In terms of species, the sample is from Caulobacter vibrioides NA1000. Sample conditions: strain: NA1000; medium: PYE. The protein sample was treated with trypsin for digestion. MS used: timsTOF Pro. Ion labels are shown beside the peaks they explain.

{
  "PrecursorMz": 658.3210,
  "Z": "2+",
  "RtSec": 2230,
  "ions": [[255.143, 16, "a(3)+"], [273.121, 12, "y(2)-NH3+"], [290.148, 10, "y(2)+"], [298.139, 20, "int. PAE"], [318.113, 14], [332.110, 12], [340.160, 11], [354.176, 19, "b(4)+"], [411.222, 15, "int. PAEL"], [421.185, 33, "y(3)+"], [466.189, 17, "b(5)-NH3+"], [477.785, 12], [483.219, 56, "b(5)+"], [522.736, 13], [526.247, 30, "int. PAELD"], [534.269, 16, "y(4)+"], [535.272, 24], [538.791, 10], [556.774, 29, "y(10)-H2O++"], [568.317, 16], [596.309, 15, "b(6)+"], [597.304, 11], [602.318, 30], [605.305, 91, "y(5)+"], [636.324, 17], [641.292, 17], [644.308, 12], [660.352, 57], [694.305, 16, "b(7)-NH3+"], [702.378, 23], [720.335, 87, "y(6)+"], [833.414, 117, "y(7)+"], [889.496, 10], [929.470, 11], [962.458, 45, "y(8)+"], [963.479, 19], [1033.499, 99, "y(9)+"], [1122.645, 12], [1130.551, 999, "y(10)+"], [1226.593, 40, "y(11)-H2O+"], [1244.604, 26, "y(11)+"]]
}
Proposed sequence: ANPAELDALMDR
Chance of being right: 99%
Mods: none; Calculated monoisotopic mass: 1314.6238 Da; Mass error: +2.8 ppm; Share of listed intensity explained: 84%; Source protein: Glycine cleavage system H protein (gcvH, B8H4V5); Location: 100-111; Protein's organism: Caulobacter vibrioides; Neutral mass: 1314.627 Da; Stretches of unproven order: D11-R12